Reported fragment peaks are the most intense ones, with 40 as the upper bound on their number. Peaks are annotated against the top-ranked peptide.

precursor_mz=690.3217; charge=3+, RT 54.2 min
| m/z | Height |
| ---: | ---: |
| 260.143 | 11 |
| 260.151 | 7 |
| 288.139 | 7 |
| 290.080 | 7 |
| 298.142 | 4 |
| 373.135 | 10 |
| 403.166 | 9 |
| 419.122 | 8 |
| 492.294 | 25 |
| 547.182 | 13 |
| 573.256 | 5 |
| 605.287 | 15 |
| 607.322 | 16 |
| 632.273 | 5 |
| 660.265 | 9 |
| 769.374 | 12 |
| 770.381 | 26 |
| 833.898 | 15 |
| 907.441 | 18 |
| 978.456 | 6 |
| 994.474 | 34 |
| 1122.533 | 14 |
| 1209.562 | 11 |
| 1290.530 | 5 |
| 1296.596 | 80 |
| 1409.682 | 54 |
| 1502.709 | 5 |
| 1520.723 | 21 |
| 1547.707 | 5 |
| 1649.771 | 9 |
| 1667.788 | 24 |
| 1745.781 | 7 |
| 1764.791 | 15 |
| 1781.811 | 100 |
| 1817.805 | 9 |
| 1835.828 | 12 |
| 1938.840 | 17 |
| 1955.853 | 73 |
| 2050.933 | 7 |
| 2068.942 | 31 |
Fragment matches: 492.294 y4+; 607.322 y5+ +D; 770.381 y6+ +Y; 907.441 y7+ +H; 994.474 y8+ +S; 1122.533 y9+ +Q; 1209.562 y10+ +S; 605.287 y10++; 1296.596 y11+ +S; 1409.682 y12+ +L; 769.374 y13++ +Q; 833.898 y14++ +E; 1781.811 y15+ +D; 1955.853 y16+ +C[+71.0371]; 288.139 b2+ +LC[+71.0371]; 403.166 b3+ +D; 660.265 b5+ +EQ; 1520.723 y13-NH3+; 1649.771 y14-NH3+; 1764.791 y15-NH3+; 1938.840 y16-NH3+; 260.143 a2+; 632.273 a5+; 2068.942 precursor+; 290.080 internal C[+71.0371]D; 373.135 internal DEQ; 419.122 internal C[+71.0371]DE; 547.182 internal C[+71.0371]DEQ
Sequence: LC[+71.0371]DEQLSSQSHYDFGLR [99%]
Formula: C88H133N25O31S | Calculated monoisotopic mass: 2067.9320 Da | Organism: Homo sapiens

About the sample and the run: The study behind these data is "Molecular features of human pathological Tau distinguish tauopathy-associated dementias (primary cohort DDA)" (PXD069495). Organism(s): Homo sapiens. Sample details: material: cerebral cortex; clinical group: chronic traumatic encephalopathy; extract: sarkosyl-insoluble fraction. Protein cleavage by trypsin. Spectra were acquired on timsTOF Pro.